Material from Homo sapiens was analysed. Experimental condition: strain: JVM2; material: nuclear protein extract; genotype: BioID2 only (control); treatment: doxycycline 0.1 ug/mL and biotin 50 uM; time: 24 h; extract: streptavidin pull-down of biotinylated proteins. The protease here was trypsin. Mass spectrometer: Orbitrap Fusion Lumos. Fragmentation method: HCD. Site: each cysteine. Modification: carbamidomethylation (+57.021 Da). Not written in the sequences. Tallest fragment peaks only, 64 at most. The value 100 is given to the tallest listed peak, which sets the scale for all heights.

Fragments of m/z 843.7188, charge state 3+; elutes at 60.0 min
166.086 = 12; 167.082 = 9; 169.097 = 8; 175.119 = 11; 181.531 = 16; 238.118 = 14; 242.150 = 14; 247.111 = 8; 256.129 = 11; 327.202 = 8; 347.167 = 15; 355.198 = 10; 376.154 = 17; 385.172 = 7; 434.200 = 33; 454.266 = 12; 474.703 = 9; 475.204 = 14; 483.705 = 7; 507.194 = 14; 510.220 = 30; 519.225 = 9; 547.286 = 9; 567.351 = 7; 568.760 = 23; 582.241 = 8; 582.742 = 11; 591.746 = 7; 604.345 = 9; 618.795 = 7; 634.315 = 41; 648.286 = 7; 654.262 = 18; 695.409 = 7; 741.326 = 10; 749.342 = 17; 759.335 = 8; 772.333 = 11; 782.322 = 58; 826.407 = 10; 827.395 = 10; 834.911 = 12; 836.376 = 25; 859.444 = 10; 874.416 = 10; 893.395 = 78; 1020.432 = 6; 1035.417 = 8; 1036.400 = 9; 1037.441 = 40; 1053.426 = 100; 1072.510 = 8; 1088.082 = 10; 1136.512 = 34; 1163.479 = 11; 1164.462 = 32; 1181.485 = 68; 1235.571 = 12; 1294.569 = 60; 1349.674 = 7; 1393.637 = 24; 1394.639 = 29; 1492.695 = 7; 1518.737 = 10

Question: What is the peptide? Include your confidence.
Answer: VM[Oxidation]EMFQPSAVVLQCGSDSLSGDR - very high, 99%

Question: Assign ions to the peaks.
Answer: 175.119 y(1), 238.118 internal-PSA-18, 242.150 internal-LQ, 247.111 b(2), 256.129 internal-PSA, 347.167 y(3), 355.198 internal-PSAV, 376.154 b(3), 434.200 y(4), 454.266 internal-PSAVV, 507.194 b(4), 547.286 y(5), 567.351 internal-PSAVVL, 582.241 y(11)-18^2+, 634.315 y(6), 654.262 b(5), 749.342 y(7), 782.322 b(6), 836.376 y(8), 874.416 y(17)^2+, 893.395 y(9), 1035.417 y(10)-18, 1036.400 y(10)-17, 1037.441 b(9), 1053.426 y(10), 1072.510 b(10)-64, 1136.512 b(10), 1163.479 y(11)-18, 1164.462 y(11)-17, 1181.485 y(11), 1235.571 b(11), 1294.569 y(12), 1393.637 y(13), 1394.639 y(13) M+1, 1492.695 y(14)

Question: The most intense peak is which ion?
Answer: The annotation at m/z 1053.426 is y(10), which stands for the last 10 residues (CGSDSLSGDR), charge 1+.

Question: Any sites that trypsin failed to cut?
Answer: None.

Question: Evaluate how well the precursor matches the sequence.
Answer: The error is 0.0 ppm, given a calculated m/z of 843.7188.

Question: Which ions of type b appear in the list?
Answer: b2, b3, b4, b5, b6, b9, b10 and b11.